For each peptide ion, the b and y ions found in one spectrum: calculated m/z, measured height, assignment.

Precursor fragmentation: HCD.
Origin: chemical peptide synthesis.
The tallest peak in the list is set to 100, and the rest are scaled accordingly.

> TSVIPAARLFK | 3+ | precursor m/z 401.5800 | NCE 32
915.577:4 (y8+)
802.493:84 (y7+)
705.441:44 (y6+)
634.404:18 (y5+)
563.366:2 (y4+)
458.292:4 (y8++)
401.750:100 (y7++)
353.224:2 (y6++)
294.181:3 (y2+)
288.155:2 (b3+)
189.087:15 (b2+)
147.113:8 (y1+)

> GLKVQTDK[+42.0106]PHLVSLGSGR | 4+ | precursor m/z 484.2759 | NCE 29
1022.574:6 (y10+)
818.444:2 (y15++)
788.462:10 (y8+)
768.910:2 (y14++)
742.409:6 (b7+)
723.409:22 (b13++)
704.881:10 (y13++)
679.893:12 (b12++)
675.378:13 (y7+)
654.357:6 (y12++)
630.359:16 (b11++)
596.844:19 (y11++)
588.664:26 (y16+++)
587.328:8 (b17+++)
576.310:22 (y6+)
573.817:12 (b10++)
539.310:2 (b15+++)
526.335:7 (b5+)
511.791:14 (y10++)
489.278:17 (y5+)
470.256:2 (y13+++)
463.264:10 (y9++)
398.276:12 (b4+)
376.194:100 (y4+)
337.194:6 (b9+++)
319.172:17 (y3+)
299.208:3 (b3+)
245.143:2 (y5++)
232.140:8 (y2+)
188.601:2 (y4++)
175.119:7 (y1+)
171.113:9 (b2+)
160.090:2 (y3++)

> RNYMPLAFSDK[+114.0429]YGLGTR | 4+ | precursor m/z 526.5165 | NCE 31
1328.659:5 (y11+)
1257.622:4 (y10+)
1110.554:18 (y9+)
1023.522:9 (y8+)
993.497:2 (b8+)
908.495:10 (y7+)
846.429:18 (b7+)
775.392:21 (b6+)
769.902:17 (y13++)
721.375:5 (y12++)
666.357:35 (y6+)
664.833:17 (y11++)
629.315:23 (y10++)
565.255:100 (b4+)
555.781:19 (y9++)
513.604:3 (y13+++)
512.265:5 (y8++)
503.294:48 (y5+)
454.751:7 (y7++)
446.272:10 (y4+)
434.215:71 (b3+)
423.718:3 (b7++)
388.200:1 (b6++)
333.188:30 (y3+)
331.658:14 (b5++)
283.131:9 (b4++)
276.167:3 (y2+)
271.151:5 (b2+)
175.119:7 (y1+)

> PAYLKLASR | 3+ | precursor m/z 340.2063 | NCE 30
850.515:4 (y7+)
687.451:30 (y6+)
574.367:43 (y5+)
461.279:13 (y8++)
446.272:100 (y4+)
445.245:8 (b4+)
425.761:11 (y7++)
344.229:7 (y6++)
333.188:97 (y3+)
332.160:60 (b3+)
287.687:9 (y5++)
262.151:21 (y2+)
175.119:26 (y1+)
169.097:55 (b2+)

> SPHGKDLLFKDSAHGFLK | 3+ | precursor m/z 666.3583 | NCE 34
1262.689:7 (y11+)
1149.605:29 (y10+)
1002.537:44 (y9+)
995.531:9 (b9+)
906.991:27 (y16++)
874.442:100 (y8+)
848.462:17 (b8+)
838.462:35 (y15++)
809.951:10 (y14++)
759.415:44 (y7+)
745.904:11 (y13++)
735.378:17 (b7+)
688.390:13 (y12++)
672.383:19 (y6+)
622.294:9 (b6+)
601.346:36 (y5+)
575.306:22 (y10++)
562.317:8 (b10++)
501.772:22 (y9++)
464.287:42 (y4+)
437.725:5 (y8++)
424.735:7 (b8++)
407.265:14 (y3+)
379.172:6 (b4+)
368.193:4 (b7++)
322.151:26 (b3+)
260.197:45 (y2+)
204.136:9 (y3++)
185.092:35 (b2+)
147.113:86 (y1+)

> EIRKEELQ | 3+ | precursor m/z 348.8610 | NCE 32
785.415:100 (b6+)
656.373:65 (b5+)
527.330:21 (b4+)
399.235:35 (b3+)
393.211:65 (b6++)
328.690:26 (b5++)
243.134:38 (b2+)
147.076:47 (y1+)

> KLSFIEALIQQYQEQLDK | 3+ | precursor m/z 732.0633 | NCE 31
1292.648:6 (y10+)
1271.736:4 (b11+)
1179.564:27 (y9+)
1143.677:10 (b10+)
1051.505:37 (y8+)
1015.619:35 (b9+)
923.447:57 (y7+)
902.535:100 (b8+)
789.451:63 (b7+)
760.384:30 (y6+)
718.413:21 (b6+)
717.903:1 (b12++)
636.372:3 (b11++)
632.325:26 (y5+)
590.286:3 (y9++)
589.371:11 (b5+)
572.342:2 (b10++)
508.313:2 (b9++)
503.282:14 (y4+)
476.287:5 (b4+)
462.227:4 (y7++)
451.771:4 (b8++)
395.229:11 (b7++)
375.224:15 (y3+)
359.710:4 (b6++)
329.218:2 (b3+)
262.140:19 (y2+)
242.186:2 (b2+)
147.113:11 (y1+)

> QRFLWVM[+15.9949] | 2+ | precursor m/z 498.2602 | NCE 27
830.467:88 (b6+)
731.399:80 (b5+)
545.319:27 (b4+)
451.201:10 (y3+)
432.235:3 (b3+)
415.737:4 (b6++)
366.203:9 (b5++)
285.167:4 (b2+)
265.122:46 (y2+)
166.053:100 (y1+)

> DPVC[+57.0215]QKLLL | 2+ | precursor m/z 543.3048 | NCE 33
954.508:12 (b8+)
873.523:13 (y7+)
841.424:71 (b7+)
774.454:48 (y6+)
728.340:40 (b6+)
614.424:14 (y5+)
600.245:29 (b5+)
486.365:29 (y4+)
485.791:34 (y8++)
477.758:12 (b8++)
472.186:24 (b4+)
437.265:2 (y7++)
421.215:35 (b7++)
387.731:3 (y6++)
364.673:15 (b6++)
358.270:2 (y3+)
312.155:56 (b3+)
245.186:67 (y2+)
213.087:100 (b2+)
132.102:61 (y1+)

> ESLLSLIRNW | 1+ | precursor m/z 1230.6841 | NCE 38
1101.641:26 (y9+)
1026.594:51 (b9+)
912.551:51 (b8+)
643.366:21 (b6+)
588.325:17 (y4+)
530.282:29 (b5+)
475.241:34 (y3+)
443.250:29 (b4+)
330.166:100 (b3+)
319.140:23 (y2+)
217.082:32 (b2+)